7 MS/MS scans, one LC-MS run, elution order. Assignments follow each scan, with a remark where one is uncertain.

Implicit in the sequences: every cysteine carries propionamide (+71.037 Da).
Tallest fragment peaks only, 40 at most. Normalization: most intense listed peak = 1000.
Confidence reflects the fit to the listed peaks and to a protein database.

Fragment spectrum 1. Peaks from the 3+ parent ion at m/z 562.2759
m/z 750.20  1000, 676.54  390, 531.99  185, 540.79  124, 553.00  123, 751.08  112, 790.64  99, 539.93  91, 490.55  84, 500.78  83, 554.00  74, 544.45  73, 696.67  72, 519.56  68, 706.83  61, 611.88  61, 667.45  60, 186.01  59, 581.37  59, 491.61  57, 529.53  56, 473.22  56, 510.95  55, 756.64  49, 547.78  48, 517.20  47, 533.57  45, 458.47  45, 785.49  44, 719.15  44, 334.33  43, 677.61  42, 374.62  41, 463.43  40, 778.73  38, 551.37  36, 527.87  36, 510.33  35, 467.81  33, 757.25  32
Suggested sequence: NAFENEPERPEPVR via the M+1 peak 0.98
Fragment assignments: 186.01: b2, 490.55: y8 2+, 544.45: b9 2+, 611.88: y10 2+, 676.54: y11 2+, 750.20: y12 2+

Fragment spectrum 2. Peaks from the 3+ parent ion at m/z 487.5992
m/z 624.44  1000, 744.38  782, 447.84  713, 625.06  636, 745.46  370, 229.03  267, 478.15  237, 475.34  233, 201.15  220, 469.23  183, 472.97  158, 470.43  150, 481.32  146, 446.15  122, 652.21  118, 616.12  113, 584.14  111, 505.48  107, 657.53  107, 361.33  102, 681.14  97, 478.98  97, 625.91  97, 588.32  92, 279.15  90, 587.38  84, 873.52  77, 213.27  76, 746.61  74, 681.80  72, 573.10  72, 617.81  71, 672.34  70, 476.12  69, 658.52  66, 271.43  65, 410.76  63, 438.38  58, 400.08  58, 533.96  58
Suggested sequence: VLDQLTMDAPKTK via the M+1 peak 0.70
Fragment assignments: 213.27: b2, 446.15: y8 2+, 481.32: prec-H2O 3+, 533.96: b10-H2O 2+, 624.44: y11 2+, 657.53: b12 2+, 681.14: y12 2+, 873.52: y8-H2O

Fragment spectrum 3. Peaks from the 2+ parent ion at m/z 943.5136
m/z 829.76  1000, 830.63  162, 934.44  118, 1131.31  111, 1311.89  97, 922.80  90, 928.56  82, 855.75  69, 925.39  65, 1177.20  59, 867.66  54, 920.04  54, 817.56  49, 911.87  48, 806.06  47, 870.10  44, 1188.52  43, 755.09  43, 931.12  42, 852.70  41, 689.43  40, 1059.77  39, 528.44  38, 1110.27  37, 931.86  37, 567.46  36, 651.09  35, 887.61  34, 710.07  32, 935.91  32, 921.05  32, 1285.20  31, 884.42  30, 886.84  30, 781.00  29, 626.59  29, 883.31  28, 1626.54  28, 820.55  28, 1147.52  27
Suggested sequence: VKPEDADSIIKDTVLGGK via the M+1 peak 0.65
Fragment assignments: 689.43: y7, 781.00: y15 2+, 817.56: y8, 829.76: y16 2+, 1311.89: b12

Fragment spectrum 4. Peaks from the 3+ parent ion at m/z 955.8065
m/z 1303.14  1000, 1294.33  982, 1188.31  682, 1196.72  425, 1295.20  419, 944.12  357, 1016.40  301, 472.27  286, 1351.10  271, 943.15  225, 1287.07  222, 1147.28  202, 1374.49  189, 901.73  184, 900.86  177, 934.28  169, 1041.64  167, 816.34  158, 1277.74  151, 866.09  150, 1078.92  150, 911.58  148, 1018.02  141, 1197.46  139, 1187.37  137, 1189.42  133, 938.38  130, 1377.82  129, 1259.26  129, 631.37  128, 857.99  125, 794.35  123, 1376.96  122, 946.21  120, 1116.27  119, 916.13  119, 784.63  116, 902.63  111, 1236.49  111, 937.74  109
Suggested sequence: QYTTSSDKPVVAVLDSGVDYEHPDLK via the M+2 peak 0.85
Fragment assignments: 472.27: y4, 866.09: b17-H2O 2+, 901.73: y7, 902.63: y7 isotope, 911.58: b8, 1016.40: y8, 1196.72: b22 2+, 1236.49: y23 2+ or b23-H2O 2+, 1277.74: b12, 1287.07: y24 2+, 1374.49: y12

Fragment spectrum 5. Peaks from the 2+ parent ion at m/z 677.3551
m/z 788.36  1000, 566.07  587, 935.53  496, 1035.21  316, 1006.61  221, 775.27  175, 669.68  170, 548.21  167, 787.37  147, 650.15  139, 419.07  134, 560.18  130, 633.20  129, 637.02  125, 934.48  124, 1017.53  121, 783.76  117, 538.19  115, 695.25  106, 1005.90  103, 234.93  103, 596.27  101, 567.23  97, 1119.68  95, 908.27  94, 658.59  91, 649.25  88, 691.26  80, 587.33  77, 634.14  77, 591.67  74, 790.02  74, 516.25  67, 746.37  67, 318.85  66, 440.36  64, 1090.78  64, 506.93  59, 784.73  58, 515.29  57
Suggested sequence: SFIAFPSTAIN[Deamidated]GK 0.95
Fragment assignments: 234.93: b2, 318.85: y3, 419.07: b4, 538.19: a5, 548.21: b5-H2O, 560.18: y11 2+, 566.07: b5, 567.23: b5 isotope, 587.33: y6-NH3, 691.26: y7, 788.36: y8, 935.53: y9, 1006.61: y10, 1017.53: b10-H2O, 1035.21: b10, 1119.68: y11

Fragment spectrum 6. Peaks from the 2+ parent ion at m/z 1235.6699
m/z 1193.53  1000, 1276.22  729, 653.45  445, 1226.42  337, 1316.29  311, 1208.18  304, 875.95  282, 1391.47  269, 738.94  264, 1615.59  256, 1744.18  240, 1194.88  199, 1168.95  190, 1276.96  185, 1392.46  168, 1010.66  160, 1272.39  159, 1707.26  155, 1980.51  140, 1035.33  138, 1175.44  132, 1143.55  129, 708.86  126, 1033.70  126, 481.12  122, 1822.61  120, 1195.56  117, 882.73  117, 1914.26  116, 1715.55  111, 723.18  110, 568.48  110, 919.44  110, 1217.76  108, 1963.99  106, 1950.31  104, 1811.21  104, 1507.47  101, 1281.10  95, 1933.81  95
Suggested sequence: ALKPAGTVVQLDPQESADFLLEK via the M+1 peak 0.60
Fragment assignments: 481.12: b5, 1175.44: b12-H2O, 1193.53: b12, 1226.42: prec-H2O 2+, 1272.39: b13-H2O, 1276.22: y11, 1391.47: y12, 1392.46: y12 isotope, 1615.59: y14-NH3

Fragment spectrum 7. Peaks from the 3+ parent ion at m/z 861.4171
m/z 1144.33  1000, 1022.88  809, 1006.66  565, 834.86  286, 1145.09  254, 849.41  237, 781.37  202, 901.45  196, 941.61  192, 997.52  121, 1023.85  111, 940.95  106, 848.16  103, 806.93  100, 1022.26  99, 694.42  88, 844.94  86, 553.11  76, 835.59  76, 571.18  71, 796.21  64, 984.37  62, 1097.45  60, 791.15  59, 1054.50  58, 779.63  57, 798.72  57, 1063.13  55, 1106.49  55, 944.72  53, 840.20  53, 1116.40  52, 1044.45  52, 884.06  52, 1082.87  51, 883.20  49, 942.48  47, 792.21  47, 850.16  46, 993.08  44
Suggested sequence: YMGWYDANPVN[Deamidated]LNPLTPSDSAKK 0.30 or YMGWYDAN[Deamidated]PVNLNPLTPSDSAKK 0.25 or YMGWYDANPVNLNPLTPSDSAKK via the M+1 peak 0.20 or YMGWYDANPVNLN[Deamidated]PLTPSDSAKK 0.20
A deamidated peptide is hard to tell from a heavier isotope of the unmodified one.
Fragment assignments (top candidate): 884.06: y17 2+, 941.61: y18 2+, 984.37: b8-NH3, 1022.88: y19 2+, 1144.33: y21 2+

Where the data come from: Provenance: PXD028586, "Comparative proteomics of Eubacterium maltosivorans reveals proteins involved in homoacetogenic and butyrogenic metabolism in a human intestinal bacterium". The sample analysed here came from Eubacterium maltosivorans. Experimental condition: material: cells; time: late exponential phase. Proteolytic enzyme: trypsin. The peptide ions were fragmented by CID; the mass spectrometer was LTQ Orbitrap. MS2 resolution: low (0.5 m/z tolerance).